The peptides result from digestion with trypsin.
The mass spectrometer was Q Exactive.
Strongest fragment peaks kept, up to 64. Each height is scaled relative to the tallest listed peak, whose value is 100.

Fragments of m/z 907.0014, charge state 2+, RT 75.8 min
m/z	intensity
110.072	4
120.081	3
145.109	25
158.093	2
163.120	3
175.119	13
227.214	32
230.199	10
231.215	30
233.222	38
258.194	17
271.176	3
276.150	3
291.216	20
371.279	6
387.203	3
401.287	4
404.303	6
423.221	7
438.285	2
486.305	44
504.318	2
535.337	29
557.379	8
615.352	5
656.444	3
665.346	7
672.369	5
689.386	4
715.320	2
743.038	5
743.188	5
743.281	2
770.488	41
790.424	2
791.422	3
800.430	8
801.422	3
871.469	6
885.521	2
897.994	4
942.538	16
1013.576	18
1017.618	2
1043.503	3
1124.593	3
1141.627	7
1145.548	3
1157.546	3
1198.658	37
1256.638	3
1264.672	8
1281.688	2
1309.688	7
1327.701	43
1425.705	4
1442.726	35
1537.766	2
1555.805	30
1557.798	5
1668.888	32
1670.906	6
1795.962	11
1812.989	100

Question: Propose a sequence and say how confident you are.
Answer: [iTRAQ4plex]-LLDEGQAGDNVGVLLR - 99%

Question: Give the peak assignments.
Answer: intact tag at 145.109, y1-17 at 158.093, y1 at 175.119, a1 at 230.199, b1 at 258.194, y2-17 at 271.176, b2 at 371.279, y3 at 401.287, b3 at 486.305, y5 at 557.379, b4 at 615.352, y6 at 656.444, b5 at 672.369, y7 at 770.488, b6 at 800.430, b7 at 871.469, y8 at 885.521, precursor-18^2 at 897.994, y9 at 942.538, y10 at 1013.576, b9 at 1043.503, y11-17 at 1124.593, y11 at 1141.627, b10 at 1157.546, y12 at 1198.658, b11 at 1256.638, y13-18 at 1309.688, y13 at 1327.701, y14-17 at 1425.705, y14 at 1442.726, y15 at 1555.805, precursor at 1812.989

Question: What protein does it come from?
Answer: Elongation factor Tu (tuf, P48864), residues 265 to 280; it is shared, with other genes numbering 4.